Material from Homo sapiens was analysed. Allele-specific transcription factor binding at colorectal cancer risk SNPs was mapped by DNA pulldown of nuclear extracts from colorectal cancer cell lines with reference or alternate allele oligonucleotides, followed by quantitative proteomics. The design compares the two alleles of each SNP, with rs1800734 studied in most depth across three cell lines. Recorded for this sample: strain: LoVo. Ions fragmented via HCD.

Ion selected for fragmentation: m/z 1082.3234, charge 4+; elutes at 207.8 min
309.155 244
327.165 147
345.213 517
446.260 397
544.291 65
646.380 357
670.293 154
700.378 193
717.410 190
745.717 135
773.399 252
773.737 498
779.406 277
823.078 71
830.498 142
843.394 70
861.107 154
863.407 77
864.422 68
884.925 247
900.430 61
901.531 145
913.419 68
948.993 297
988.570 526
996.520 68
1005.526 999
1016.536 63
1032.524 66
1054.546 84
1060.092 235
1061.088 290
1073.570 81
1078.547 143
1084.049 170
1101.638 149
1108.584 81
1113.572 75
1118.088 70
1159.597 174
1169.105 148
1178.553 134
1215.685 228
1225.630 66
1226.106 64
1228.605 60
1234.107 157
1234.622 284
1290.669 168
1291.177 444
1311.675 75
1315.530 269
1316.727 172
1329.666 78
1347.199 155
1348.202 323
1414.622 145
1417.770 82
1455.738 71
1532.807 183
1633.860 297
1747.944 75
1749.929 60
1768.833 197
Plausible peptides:
1. ALYSHKPEVAQYTHTGLLPQTMLITDTTNLSALASLTPTK - 99%
Chemical formula: C193H313N49O61S; Precursor mass error: +0.6 ppm; Explained intensity: 60%; Precursor neutral mass: 4325.264 Da; Order not shown by the fragments: A1-K6, P7-L17, P19-Q20, S35-L36, P38-K40
Peak annotations:
int. PQT-H2O 309.155
int. PQT 327.165
y3 345.213
y4 446.260
y6 646.380
b6 700.378
y7 717.410
b20^3+ 745.717
b21^3+ 779.406
b22^3+ 823.078
y8 830.498
y9 901.531
b17^2+ 948.993
y10 988.570
b18-H2O^2+ 996.520
b18^2+ 1005.526
b10-H2O 1078.547
y11 1101.638
b30^3+ 1113.572
b20^2+ 1118.088
b21-H2O^2+ 1159.597
y12 1215.685
b22-NH3^2+ 1225.630
b22^2+ 1234.107
b23^2+ 1290.669
b23^2+ iso1 1291.177
y13 1316.727
b24^2+ 1347.199
y14 1417.770
y15 1532.807
y16 1633.860